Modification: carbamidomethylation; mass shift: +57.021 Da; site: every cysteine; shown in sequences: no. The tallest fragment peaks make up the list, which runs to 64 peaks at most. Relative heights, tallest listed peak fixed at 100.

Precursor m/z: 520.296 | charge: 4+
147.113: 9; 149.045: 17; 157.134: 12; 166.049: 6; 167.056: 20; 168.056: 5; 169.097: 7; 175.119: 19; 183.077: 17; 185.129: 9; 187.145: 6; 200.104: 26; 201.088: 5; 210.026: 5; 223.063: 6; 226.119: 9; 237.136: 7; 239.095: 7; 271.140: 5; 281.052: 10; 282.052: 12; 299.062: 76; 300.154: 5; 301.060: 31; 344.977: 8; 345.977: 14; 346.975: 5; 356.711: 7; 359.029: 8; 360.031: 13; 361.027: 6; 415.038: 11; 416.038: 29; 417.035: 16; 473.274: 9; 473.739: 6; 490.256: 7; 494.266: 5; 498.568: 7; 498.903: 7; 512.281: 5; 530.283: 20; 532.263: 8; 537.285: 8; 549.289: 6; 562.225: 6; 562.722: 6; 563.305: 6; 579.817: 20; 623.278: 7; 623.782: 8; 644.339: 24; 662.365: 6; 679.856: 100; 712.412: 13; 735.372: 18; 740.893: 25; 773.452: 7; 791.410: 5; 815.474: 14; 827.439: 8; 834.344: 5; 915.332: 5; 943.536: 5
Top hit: LAATLKPPAAAGGGEATKPAGTK, 90%
Chemical formula: C91H156N26O29
Intensity explained: 10%
Protein match: DEAD box helicase (Esi_0349_0026, D7FYP9)
Position in protein: 103-125
Protein's organism: Ectocarpus siliculosus
Order taken from the database: L1-A2, A3-K6, P7-A11, G12-E15, A16-K18, P19-T22
Fragment annotation:
147.113  y1
157.134  a2
185.129  b2
473.274  y5
494.266  y17 3+
537.285  y12 2+
740.893  y17 2+
773.452  y8

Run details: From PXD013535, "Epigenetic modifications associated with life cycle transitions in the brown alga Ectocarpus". Sample from Ectocarpus siliculosus. Sample details: strain: Ec32; material: histones from isolated nuclei; extract: acid-extracted histones, SDS-PAGE gel band, protease digest. The digesting enzyme was trypsin. Note that the data were acquired on Q Exactive HF-X with HCD fragmentation.